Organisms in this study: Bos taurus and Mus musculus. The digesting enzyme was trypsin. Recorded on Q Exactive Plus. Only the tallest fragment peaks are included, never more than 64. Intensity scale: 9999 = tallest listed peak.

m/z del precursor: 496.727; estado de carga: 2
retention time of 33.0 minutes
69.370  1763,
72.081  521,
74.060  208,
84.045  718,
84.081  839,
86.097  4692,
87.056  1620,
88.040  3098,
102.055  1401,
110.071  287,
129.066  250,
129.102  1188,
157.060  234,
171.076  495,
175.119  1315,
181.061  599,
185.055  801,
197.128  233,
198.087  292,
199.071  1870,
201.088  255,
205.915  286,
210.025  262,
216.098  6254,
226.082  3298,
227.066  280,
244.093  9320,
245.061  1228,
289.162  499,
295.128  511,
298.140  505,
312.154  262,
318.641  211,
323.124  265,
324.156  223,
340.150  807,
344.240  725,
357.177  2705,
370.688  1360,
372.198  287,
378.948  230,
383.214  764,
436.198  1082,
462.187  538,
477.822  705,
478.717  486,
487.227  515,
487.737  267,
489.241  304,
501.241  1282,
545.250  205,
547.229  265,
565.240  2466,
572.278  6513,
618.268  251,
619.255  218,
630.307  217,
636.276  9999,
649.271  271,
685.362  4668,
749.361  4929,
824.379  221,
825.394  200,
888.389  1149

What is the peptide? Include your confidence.
NEIAEM[+15.9949]NR (0.99)

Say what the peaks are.
84.045 is immonium E-H2O, 86.097 is immonium L/I, 87.056 is a1, 102.055 is immonium E, 175.119 is y1, 201.088 is internal-AE, 216.098 is a2, 226.082 is b2-H2O, 227.066 is b2-NH3, 244.093 is b2, 289.162 is y2, 318.641 is y5++, 340.150 is b3-NH3, 357.177 is b3, 372.198 is y3-CH4SO, 436.198 is y3, 501.241 is y4-CH4SO, 547.229 is y4-H2O, 565.240 is y4, 572.278 is y5-CH4SO, 618.268 is y5-H2O, 619.255 is y5-NH3, 636.276 is y5, 685.362 is y6-CH4SO, 749.361 is y6

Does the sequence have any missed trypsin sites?
Zero.